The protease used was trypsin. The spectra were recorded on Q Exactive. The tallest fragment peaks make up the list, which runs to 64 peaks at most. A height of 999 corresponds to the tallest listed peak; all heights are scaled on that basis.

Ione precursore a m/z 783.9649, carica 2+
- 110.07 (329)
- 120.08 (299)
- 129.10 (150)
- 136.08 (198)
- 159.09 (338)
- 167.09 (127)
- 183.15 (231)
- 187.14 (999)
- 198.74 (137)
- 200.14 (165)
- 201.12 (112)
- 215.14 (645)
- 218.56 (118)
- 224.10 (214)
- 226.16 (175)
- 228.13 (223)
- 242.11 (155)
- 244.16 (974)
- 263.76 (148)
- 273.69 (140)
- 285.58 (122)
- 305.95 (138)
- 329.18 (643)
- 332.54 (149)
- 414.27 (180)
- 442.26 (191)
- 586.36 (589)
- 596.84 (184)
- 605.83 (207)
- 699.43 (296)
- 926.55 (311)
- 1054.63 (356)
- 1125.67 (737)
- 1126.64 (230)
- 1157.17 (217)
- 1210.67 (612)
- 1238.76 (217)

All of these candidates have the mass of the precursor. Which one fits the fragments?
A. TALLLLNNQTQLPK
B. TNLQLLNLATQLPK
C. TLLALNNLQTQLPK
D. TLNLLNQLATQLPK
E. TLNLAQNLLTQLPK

E. The matched b and y ions number 3 for A, 5 for B, 4 for C, 7 for D and 9 for E.

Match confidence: high
Marked peaks:
129.10  y1-H2O+
187.14  a2+
215.14  b2+
226.16  y2-H2O+
228.13  int LN
244.16  y2+
329.18  b3+
586.36  y5+
699.43  y6+
1054.63  y9+
1125.67  y10+
1210.67  b11+
1238.76  y11+